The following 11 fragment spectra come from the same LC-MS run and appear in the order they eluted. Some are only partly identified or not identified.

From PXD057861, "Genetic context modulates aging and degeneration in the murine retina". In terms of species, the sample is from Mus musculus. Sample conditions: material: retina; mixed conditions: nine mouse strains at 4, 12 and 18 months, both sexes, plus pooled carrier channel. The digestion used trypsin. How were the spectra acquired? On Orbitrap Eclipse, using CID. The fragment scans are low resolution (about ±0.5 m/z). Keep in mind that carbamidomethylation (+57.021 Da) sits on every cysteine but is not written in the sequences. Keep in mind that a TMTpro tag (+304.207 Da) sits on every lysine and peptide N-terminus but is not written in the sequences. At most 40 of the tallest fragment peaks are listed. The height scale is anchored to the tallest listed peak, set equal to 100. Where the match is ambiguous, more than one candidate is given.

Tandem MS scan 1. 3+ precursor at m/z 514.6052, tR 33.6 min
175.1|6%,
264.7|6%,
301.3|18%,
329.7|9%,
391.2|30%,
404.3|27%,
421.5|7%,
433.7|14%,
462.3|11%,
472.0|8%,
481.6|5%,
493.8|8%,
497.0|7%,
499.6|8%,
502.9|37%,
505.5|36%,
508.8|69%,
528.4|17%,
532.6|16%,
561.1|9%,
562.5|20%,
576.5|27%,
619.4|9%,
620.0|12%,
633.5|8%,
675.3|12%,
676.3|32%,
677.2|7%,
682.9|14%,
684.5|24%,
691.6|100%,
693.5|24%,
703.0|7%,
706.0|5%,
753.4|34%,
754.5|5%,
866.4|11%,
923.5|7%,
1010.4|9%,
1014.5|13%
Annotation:
* 175.1 = y1
* 391.2 = y3
* 528.4 = y4
* 264.7 = y4++
* 753.4 = y7
* 866.4 = y8
* 433.7 = y8++
* 923.5 = y9
* 462.3 = y9++
* 1010.4 = y10
* 505.5 = y10++
* 404.3 = b1
* 619.4 = b3
* 676.3 = b4
* 1014.5 = b8
* 576.5 = b9++
* 620.0 = b10++
* 684.5 = b11++
* 497.0 = y10-H2O++
* 675.3 = b11-H2O++
* 508.8 = precursor-H2O+++
* 677.2 = b4 isotope
* 754.5 = y7 isotope
Peptide: VQSGLD[-18.0106]AGHSER (confidence 85%); or something else (confidence 15%)

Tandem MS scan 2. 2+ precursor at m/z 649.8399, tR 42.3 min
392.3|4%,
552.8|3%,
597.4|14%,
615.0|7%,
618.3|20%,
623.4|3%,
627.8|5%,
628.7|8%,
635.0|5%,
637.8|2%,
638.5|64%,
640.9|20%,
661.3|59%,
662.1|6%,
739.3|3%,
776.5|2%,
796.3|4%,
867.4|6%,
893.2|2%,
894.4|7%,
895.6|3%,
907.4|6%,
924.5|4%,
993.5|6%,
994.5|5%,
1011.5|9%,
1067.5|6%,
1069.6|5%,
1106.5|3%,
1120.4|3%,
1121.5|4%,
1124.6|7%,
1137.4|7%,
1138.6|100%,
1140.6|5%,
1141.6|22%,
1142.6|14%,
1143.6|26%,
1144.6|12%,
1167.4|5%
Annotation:
* 661.3 = y7
* 776.5 = y8
* 907.4 = y9
* 392.3 = b1
* 638.5 = b3
* 739.3 = b4
* 796.3 = b5
* 867.4 = b6
* 924.5 = b7
* 1011.5 = b8
* 1124.6 = b9
* 993.5 = b8-H2O
* 1106.5 = b9-H2O
* 640.9 = precursor-H2O++
Peptide: SMDTGAGSIR (confidence 99%)

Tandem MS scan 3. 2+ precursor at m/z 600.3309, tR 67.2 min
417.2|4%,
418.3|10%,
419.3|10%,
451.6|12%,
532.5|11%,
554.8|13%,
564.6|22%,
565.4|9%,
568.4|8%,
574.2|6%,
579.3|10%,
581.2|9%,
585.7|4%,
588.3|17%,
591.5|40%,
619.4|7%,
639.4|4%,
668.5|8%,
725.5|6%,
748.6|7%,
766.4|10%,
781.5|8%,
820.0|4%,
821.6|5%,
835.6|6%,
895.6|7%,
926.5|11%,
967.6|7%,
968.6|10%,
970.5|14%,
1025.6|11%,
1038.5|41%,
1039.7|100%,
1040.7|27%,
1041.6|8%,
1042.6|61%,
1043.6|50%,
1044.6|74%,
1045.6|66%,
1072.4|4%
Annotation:
* 581.2 = y4
* 781.5 = y6
* 419.3 = b1
* 532.5 = b2
* 619.4 = b3
* 766.4 = b4
* 926.5 = b5
* 1025.6 = b6
* 417.2 = y3-NH3
* 748.6 = b4-H2O
* 591.5 = precursor-H2O++
Peptide: NISFCVR (confidence 99%)

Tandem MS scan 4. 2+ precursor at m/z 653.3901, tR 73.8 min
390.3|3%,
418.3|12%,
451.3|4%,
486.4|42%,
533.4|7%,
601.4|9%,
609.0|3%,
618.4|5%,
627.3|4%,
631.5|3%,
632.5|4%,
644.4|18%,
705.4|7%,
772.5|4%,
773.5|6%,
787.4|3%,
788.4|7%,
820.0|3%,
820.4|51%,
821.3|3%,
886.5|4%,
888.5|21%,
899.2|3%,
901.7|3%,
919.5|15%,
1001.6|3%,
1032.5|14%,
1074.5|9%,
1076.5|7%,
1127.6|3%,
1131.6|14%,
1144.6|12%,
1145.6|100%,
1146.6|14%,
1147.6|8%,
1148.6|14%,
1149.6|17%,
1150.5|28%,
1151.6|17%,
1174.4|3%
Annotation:
* 486.4 = y4
* 601.4 = y5
* 787.4 = y7
* 888.5 = y8
* 418.3 = b1
* 705.4 = b4
* 820.4 = b5
* 919.5 = b6
* 1032.5 = b7
* 1131.6 = b8
* 390.3 = a1
* 644.4 = precursor-H2O++
* 821.3 = b5 isotope
Peptide: LTGEDVLVR (confidence 99%)

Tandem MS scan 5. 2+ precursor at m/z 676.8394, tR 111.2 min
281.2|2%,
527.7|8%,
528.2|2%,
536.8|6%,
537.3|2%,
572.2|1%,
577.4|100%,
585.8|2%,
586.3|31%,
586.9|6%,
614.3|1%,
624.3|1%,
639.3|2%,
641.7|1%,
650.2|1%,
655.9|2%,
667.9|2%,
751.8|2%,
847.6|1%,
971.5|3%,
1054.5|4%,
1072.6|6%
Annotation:
* 281.2 = y2
* 971.5 = b5
* 1072.6 = b6
* 1054.5 = b6-H2O
* 667.9 = precursor-H2O++
Peptide: QFEDFTVY (confidence 75%); or something else (confidence 25%)

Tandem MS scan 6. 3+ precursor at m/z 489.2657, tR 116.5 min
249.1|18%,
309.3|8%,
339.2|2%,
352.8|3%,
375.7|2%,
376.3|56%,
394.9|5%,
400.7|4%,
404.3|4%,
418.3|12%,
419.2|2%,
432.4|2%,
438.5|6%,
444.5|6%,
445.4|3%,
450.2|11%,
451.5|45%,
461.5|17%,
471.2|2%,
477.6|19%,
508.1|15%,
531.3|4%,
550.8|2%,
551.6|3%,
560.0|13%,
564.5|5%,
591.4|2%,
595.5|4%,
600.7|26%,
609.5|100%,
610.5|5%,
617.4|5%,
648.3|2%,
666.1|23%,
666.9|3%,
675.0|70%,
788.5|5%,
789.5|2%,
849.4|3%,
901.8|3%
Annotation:
* 249.1 = y2
* 591.4 = y5
* 648.3 = y6
* 849.4 = y8
* 418.3 = b1
* 617.4 = b3
* 438.5 = b6++
* 531.3 = b7++
* 560.0 = b8++
* 609.5 = b9++
* 675.0 = b10++
* 666.1 = b10-H2O++
* 461.5 = a2
* 419.2 = b1 isotope
Peptide: LAQSNGWGVMV (confidence 90%)

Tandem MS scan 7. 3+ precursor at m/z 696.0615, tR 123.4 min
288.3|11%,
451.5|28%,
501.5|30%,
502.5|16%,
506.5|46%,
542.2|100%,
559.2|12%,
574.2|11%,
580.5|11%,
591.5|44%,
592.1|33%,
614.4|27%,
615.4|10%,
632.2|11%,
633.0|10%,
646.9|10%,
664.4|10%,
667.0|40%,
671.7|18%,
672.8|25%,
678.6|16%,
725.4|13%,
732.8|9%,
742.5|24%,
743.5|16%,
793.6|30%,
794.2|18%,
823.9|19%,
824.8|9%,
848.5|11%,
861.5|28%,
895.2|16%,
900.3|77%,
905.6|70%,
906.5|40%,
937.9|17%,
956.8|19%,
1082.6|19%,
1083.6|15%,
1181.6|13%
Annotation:
* 288.3 = y2
* 501.5 = y4
* 614.4 = y5
* 742.5 = y6
* 905.6 = y7
* 506.5 = b6++
* 1082.6 = b7
* 542.2 = b7++
* 1181.6 = b8
* 591.5 = b8++
* 672.8 = b9++
* 793.6 = b11++
* 900.3 = b13++
* 956.8 = b14++
* 725.4 = y6-NH3
* 615.4 = y5 isotope
* 906.5 = y7 isotope
* 1083.6 = b7 isotope
Peptide: LFEPYGAVYQINVLR (confidence 90%)

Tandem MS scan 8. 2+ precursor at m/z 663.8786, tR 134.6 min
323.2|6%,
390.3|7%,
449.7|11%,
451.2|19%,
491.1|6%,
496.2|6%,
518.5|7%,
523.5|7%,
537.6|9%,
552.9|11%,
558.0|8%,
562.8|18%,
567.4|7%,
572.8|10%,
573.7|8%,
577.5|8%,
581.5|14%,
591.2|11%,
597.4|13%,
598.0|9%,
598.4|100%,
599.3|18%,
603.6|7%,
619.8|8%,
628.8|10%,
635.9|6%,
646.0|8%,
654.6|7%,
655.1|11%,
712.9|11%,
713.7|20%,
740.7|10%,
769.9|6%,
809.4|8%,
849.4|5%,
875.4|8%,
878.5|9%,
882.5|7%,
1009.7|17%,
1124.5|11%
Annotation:
* 518.5 = y5
* 581.5 = b2
* 809.4 = b4
* 1009.7 = b6
* 1124.5 = b7
* 878.5 = b5-H2O
* 390.3 = a1
* 655.1 = precursor-H2O++
Peptide: IYDLSIDAL (confidence 80%); or something else (confidence 20%)

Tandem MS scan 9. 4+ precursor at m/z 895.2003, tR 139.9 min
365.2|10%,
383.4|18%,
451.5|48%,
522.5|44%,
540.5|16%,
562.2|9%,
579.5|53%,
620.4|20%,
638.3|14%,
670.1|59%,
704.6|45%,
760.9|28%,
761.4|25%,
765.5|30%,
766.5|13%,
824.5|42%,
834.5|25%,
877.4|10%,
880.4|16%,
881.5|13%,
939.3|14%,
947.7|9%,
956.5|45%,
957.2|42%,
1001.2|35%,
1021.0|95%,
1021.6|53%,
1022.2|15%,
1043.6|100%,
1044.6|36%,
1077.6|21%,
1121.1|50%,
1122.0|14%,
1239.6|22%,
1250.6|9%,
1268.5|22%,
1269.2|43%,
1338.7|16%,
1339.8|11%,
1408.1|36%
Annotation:
* 451.5 = y1
* 1021.6 = y15++
Peptide: AASSFIPYCSM[+15.9949]AQAQLCFHGHRDAVK via the M+1 peak (confidence 30%); or AASSFIP[+15.9949]YCSMAQAQLCFHGHRDAVK via the M+1 peak (confidence 10%); or something else (confidence 60%)
Positional isomers that this scan does not fully resolve.

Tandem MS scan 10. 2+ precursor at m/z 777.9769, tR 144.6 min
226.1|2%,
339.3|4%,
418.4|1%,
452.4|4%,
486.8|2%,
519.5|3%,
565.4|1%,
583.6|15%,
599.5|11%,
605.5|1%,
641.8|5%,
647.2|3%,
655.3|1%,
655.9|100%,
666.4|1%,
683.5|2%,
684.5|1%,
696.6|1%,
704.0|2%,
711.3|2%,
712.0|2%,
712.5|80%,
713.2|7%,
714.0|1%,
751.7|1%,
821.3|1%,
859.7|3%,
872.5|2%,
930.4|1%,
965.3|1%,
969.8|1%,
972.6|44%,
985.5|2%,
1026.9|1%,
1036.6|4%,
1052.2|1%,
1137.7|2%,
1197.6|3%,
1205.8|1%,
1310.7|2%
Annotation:
* 583.6 = y5
* 1036.6 = y9
* 1137.7 = y10
* 519.5 = b2
* 859.7 = b5
* 972.6 = b6
* 1197.6 = b8
* 599.5 = b3-NH3
Peptide: ITPENLPQILL (confidence 99%)

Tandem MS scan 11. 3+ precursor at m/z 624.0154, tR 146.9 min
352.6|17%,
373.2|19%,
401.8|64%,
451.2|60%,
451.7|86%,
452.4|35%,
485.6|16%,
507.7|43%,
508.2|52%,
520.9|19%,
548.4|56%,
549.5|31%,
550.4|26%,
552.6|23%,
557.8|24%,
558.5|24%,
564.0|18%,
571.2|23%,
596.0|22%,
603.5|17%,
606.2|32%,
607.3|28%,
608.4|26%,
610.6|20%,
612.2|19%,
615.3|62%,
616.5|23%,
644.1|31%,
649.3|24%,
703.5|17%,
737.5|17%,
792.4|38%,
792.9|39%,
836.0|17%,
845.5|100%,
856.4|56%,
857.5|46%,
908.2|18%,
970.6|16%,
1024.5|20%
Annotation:
* 612.2 = y5
* 856.4 = y7
* 703.5 = b4
* 508.2 = b7++
* 845.5 = b13++
* 836.0 = b13-H2O++
Peptide: GNVQVVIPFLTESY (confidence 60%); or something else (confidence 40%)